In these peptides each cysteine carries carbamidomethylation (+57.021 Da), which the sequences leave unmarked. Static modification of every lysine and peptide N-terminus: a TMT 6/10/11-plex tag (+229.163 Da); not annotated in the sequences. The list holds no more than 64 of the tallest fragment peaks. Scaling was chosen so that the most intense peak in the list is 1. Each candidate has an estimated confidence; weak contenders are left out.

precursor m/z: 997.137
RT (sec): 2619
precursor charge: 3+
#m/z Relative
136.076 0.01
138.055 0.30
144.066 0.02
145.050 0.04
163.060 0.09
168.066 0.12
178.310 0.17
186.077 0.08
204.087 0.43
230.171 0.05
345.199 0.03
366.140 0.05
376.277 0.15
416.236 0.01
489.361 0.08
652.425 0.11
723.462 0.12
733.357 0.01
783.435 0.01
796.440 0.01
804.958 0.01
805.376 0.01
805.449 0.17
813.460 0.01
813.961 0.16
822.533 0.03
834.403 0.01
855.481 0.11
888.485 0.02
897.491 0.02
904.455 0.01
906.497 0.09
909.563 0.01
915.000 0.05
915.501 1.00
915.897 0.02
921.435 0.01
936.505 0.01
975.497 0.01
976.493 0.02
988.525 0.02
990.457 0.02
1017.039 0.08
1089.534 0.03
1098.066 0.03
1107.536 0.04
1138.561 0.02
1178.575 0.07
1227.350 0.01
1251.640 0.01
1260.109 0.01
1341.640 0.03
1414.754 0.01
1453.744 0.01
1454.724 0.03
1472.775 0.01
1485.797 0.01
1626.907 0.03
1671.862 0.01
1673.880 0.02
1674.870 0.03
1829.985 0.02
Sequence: DAN[+1362.4808]TSSVAYIK, probability 0.90
Mods: an N-glycan of composition HexNAc2Hex5Fuc1 on N3; Chemical formula: C118[13C]8H207N17[15N]2O62; Cleavages seen: 8 of 10; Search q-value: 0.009; Observed mass: 2988.389 Da
Identified fragments: 376.28 is y1, 489.36 is y2, 652.43 is y3, 723.46 is y4, 822.53 is y5, 909.56 is y6, 345.20 is b1, 416.24 is b2, 904.46 is b7, 975.50 is b8, 1138.56 is b9, 1251.64 is b10, 138.06 is HexNAc fragment oxonium, 144.07 is HexNAc fragment oxonium, 168.07 is HexNAc-2H2O oxonium, 186.08 is HexNAc-H2O oxonium, 204.09 is HexNAc oxonium, 366.14 is HexHexNAc oxonium, 813.96 is Y0^2, 915.50 is Y1^2, 988.53 is Y1+Fuc^2, 1017.04 is Y2^2, 1098.07 is Y3^2, 1260.11 is Y5^2, 1626.91 is Y0, 1829.99 is Y1, 136.08 is Imm-Y, 230.17 is cleaved tag, 976.49 is b8 iso1

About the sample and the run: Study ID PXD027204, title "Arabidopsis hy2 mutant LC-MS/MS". Biological source: Arabidopsis thaliana. The sample: strain: Col-4; material: seedlings; genotype: wild type; medium: half-strength Murashige and Skoog, 1% sucrose, agar; fraction: 5. The peptides result from digestion with trypsin. Note that the data were acquired on Orbitrap Fusion Lumos with HCD fragmentation.